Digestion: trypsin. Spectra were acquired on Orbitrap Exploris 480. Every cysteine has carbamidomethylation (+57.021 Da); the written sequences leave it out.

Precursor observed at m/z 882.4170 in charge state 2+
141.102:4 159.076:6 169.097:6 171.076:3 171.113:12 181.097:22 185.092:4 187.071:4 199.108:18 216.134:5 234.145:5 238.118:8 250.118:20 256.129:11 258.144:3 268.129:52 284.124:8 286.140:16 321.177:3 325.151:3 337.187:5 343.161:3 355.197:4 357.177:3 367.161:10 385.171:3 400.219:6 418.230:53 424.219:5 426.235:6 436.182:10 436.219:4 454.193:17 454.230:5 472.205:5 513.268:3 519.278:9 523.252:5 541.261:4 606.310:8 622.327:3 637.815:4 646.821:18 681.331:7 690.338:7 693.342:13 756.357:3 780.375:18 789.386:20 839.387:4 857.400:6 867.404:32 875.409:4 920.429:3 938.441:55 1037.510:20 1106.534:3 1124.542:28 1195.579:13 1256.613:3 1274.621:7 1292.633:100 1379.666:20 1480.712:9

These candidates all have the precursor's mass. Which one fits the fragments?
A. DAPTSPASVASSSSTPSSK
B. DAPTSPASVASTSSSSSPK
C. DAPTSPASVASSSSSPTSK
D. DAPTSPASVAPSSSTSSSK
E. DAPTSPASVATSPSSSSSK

The peptide is DAPTSPASVASSSSTPSSK (A). How many b and y ions match? 22 for A, 17 for B, 20 for C, 17 for D and 17 for E.

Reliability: 99%
Identified fragments: {"141.102": "int. AP-CO", "159.076": "a2", "169.097": "int. AP", "171.113": "int. VA", "181.097": "int. PT-H2O", "185.092": "int. SP", "187.071": "b2", "199.108": "int. PT", "216.134": "y2-H2O", "234.145": "y2", "256.129": "a3", "258.144": "int. ASV", "268.129": "int. PTS-H2O", "284.124": "b3", "286.140": "int. PTS", "321.177": "y3", "343.161": "int. SPAS", "355.197": "int. PASV", "357.177": "a4", "367.161": "b4-H2O", "385.171": "b4", "400.219": "y4-H2O", "418.230": "y4", "426.235": "int. PASVA", "454.193": "b5-H2O", "454.230": "int. PTSPA", "472.205": "b5", "513.268": "int. PASVAS", "519.278": "y5", "541.261": "int. PTSPAS", "606.310": "y6", "637.815": "y14-H2O(2+)", "646.821": "y14(2+)", "681.331": "y15-H2O(2+)", "690.338": "y15(2+)", "693.342": "y7", "780.375": "y8", "789.386": "y17(2+)", "867.404": "y9", "920.429": "y10-H2O", "938.441": "y10", "1037.510": "y11", "1106.534": "y12-H2O", "1124.542": "y12", "1195.579": "y13", "1274.621": "y14-H2O", "1292.633": "y14", "1379.666": "y15", "1480.712": "y16"}